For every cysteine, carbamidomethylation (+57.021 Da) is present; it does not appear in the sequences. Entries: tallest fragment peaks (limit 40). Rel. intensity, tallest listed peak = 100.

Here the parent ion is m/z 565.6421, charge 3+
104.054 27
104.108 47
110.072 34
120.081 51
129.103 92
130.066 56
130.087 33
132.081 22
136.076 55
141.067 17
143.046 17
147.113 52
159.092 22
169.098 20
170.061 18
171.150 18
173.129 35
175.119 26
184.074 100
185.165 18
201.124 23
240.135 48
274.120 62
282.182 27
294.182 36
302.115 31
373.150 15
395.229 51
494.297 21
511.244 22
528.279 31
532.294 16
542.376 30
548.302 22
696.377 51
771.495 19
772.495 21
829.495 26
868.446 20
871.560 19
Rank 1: KGEVNLGTSIMAVTFK
Certainty: fairly high, 90%
Calculated mass: 1693.9073 Da; Mass error: -1.7 ppm; Share of listed intensity explained: 36%; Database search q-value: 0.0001; Protein: Proteasome subunit beta (pcb-1, Q7S0Q9); Location: 23-38; Neutral mass: 1693.904 Da
Assigned peaks:
104.05 → imm. M
120.08 → imm. F
129.10 → y1-H2O
130.09 → y1-NH3
147.11 → y1
169.10 → b2-NH3
294.18 → y2
395.23 → y3
494.30 → y4
528.28 → b5
696.38 → y6
868.45 → b9-H2O

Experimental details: The sample is from Neurospora crassa. Digestion of the proteins employed trypsin. MS instrument: Q Exactive.